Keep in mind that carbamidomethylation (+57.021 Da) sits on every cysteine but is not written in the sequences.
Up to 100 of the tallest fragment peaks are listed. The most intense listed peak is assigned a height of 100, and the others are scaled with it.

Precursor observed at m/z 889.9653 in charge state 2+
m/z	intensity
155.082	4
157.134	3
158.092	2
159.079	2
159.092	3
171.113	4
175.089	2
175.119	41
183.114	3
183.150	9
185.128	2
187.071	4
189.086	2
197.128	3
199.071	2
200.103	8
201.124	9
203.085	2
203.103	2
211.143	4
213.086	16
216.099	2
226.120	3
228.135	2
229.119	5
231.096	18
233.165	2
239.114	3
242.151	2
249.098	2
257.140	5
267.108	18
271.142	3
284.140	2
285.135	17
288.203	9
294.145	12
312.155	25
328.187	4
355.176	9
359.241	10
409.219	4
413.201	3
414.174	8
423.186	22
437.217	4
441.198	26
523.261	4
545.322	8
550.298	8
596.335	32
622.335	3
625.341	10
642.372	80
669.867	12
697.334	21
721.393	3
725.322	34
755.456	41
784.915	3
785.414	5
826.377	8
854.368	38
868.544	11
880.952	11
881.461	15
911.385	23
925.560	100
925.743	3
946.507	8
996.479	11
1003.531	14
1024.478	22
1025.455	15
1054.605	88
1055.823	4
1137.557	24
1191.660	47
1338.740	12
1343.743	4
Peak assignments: y_8 (925.560) | y_9 (1054.605) | y_5 (642.372) | y_10 (1191.660) | y_6 (755.456) | y_1 (175.119) | b_7 (854.368) | b_6 (725.322) | y_10^2 (596.335) | b_4 (441.198) | b_3 (312.155) | b_10 (1137.557) | b_8 (911.385) | b_4-H2O (423.186) | b_9 (1024.478) | a_6 (697.334) | internal TE (231.096) | internal HE (267.108) | internal FH (285.135) | internal TE-H2O (213.086) | parent-H2O^2 M+1 (881.461) | y_11 (1338.740) | b_3-H2O (294.145) | y_11^2 (669.867) | y_7 (868.544) | a_9 (996.479) | parent-H2O^2 (880.952) | y_3 (359.241) | y_5-NH3 (625.341) | internal PWA (355.176) | internal LP-CO (183.150) | internal VT (201.124) | y_2 (288.203) | a_7 (826.377) | y_4 (545.322) | internal FH-CO (257.140) | y_13^2 M+1 (785.414) | internal HEGI (437.217) | internal EG (187.071) | internal LP (211.143) | internal GI (171.113) | imm(W) (159.092) | internal AL-CO (157.134) | a_2 (183.114) | y_13^2 (784.915) | internal HE-CO (239.114) | a_4 (413.201) | internal HE-H2O (249.098) | internal PW (284.140) | internal AL (185.128) | internal TE-CO (203.103) | y_1-NH3 (158.092)
Best candidate: [Gln->pyro-Glu]-QVTEFHEGILPWALR
Match confidence: almost certain, 99%
Chemical formula: C84H123N21O22; Monoisotopic mass: 1777.9152 Da; Measured neutral mass: 1777.916 Da; Stretches of unproven order: Q1-V2

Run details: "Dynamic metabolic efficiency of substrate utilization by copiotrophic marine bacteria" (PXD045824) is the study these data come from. The study's record names Alteromonas macleodii and Ruegeria pomeroyi DSS-3. The digestion used trypsin. Spectra from Orbitrap Fusion.